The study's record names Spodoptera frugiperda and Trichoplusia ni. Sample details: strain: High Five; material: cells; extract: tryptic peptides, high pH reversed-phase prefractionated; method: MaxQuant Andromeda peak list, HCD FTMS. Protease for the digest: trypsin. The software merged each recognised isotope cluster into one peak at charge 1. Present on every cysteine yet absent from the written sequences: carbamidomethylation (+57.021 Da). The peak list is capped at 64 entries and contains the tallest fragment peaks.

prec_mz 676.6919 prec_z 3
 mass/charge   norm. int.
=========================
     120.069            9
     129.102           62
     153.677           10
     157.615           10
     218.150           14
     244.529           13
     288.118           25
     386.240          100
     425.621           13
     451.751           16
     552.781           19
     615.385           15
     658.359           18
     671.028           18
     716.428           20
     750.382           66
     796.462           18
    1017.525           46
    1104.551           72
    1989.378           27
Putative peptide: EGTLKPVAQSN(+0.98)GETTKPAAK
Match confidence: firm
Mods: deamidation on N11 | Formula: C86H146N24O32 | Backbone bonds with an ion: 10 of 19 | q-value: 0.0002 | Order not shown by the fragments: E1-T3, L4-K5, P6-A8, G12-E13, T15-K16, P17-A18, A19-K20
Fragment matches:
218.150 → y2
386.240 → y4
615.385 → y6
716.428 → y7
451.751 → y9(2+)
1017.525 → y10
1104.551 → y11
552.781 → y11(2+)
750.382 → y15(2+)
288.118 → b3
796.462 → b8
129.102 → y1-18
671.028 → prec-17(3+)